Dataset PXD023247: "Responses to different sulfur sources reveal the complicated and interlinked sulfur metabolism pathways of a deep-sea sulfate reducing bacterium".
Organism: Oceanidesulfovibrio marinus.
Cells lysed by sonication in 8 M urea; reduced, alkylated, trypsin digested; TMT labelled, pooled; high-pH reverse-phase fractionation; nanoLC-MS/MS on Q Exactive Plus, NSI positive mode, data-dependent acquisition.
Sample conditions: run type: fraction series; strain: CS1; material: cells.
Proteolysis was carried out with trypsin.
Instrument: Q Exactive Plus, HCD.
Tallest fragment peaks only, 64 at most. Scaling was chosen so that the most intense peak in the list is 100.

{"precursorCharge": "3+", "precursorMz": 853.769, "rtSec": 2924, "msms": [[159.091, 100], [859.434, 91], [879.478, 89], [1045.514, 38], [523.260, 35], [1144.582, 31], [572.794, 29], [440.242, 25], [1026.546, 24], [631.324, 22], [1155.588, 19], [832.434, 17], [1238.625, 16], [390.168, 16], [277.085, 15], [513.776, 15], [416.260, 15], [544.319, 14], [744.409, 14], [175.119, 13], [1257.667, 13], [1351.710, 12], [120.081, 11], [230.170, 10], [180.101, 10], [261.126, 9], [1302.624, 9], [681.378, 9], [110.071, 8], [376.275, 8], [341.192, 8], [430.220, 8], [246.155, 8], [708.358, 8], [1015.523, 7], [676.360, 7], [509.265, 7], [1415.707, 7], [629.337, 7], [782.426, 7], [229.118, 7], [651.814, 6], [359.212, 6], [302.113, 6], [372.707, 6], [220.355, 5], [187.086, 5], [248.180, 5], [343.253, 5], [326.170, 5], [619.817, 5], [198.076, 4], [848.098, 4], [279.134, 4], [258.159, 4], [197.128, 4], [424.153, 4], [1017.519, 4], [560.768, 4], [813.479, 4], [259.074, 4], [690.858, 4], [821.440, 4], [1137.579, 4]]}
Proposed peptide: [TMT6plex]-ESGQLDWVLM[Oxidation]EFPTHQGIAR
Reliability: very high, 99%
Other possibilities: none in contention
Chemical formula: C111[13C]4H176N29[15N]O34S
Calculated monoisotopic mass: 2558.2790 Da
Bond coverage: 16 of 19
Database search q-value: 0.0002
From protein: 1,4-alpha-glucan branching enzyme GlgB (glgB, A0A6P1ZLC7)
Location: 488-507
Protein's organism: Oceanidesulfovibrio marinus
Peak assignments: imm W (159.09); b6 (859.43); y8 (879.48); b7 (1045.51); b8 (1144.58); y8++ (440.24); y9 (1026.55); b4 (631.32); y10 (1155.59); p-CH4SO+++ (832.43); y11-CH4SO (1238.63); internal LM[Oxidation]E (390.17); internal M[Oxidation]E (277.09); y9++ (513.78); y4 (416.26); y5 (544.32); b5 (744.41); y1 (175.12); b9 (1257.67); y12-CH4SO (1351.71); imm F (120.08); tag ion (230.17); internal LM[Oxidation] (261.13); y11 (1302.62); y6 (681.38); imm H (110.07); y6++ (341.19); y2 (246.16); y12++ (708.36); y12-CH4SO++ (676.36); y12 (1415.71); y7 (782.43); internal LD (229.12); y11++ (651.81); b1 (359.21); internal DW (302.11); y11-CH4SO++ (619.82); internal M[Oxidation]EF (424.15); a7 (1017.52); internal M[Oxidation]E-H2O (259.07); y10-H2O (1137.58)